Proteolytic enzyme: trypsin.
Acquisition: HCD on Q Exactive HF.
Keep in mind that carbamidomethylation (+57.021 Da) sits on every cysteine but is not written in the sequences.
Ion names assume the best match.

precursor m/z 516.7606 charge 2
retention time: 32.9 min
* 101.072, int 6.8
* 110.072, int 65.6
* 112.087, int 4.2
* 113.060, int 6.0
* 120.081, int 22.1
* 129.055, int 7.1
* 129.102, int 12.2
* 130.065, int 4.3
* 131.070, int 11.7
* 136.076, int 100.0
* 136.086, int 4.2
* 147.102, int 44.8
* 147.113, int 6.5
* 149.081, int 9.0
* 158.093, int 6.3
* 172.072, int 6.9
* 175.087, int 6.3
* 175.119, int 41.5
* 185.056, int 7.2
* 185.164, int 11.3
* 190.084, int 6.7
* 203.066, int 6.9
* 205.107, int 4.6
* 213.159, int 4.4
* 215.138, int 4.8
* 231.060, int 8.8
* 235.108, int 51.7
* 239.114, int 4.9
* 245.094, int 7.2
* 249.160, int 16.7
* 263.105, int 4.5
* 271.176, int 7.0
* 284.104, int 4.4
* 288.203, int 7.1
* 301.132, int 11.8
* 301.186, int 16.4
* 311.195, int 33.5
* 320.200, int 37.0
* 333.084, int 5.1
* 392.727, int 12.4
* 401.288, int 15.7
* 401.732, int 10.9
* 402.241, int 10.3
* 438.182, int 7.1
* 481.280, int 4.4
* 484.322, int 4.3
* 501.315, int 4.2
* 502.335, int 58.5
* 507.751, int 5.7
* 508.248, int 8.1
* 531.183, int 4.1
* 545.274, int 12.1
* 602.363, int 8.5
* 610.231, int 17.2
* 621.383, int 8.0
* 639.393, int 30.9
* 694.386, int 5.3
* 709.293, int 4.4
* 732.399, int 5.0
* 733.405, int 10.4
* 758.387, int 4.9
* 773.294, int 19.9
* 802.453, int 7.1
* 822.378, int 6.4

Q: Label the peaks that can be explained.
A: [(136.076, "imm(Y)"), (110.072, "imm(H)"), (502.335, "y4"), (175.119, "y1"), (320.200, "y5^2"), (311.195, "y5-18^2"), (639.393, "y5"), (401.288, "y3"), (392.727, "y6-18^2"), (301.132, "int YH"), (401.732, "y6^2"), (231.060, "b2"), (508.248, "precursor-17^2"), (621.383, "y5-18"), (802.453, "y6"), (288.203, "y2"), (271.176, "y2-17"), (203.066, "a2"), (158.093, "y1-17"), (507.751, "precursor-18^2"), (239.114, "int HT"), (215.138, "int TL"), (484.322, "y4-18"), (112.087, "imm(R-17)"), (531.183, "b4")]

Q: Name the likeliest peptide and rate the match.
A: DDYHTLLR
Certainty: 99%

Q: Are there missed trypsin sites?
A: Zero missed sites.

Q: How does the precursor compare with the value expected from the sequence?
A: The deviation from the calculated m/z of 516.7591 is +2.9 ppm.

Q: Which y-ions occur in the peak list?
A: y1, y2, y3, y4, y5 and y6.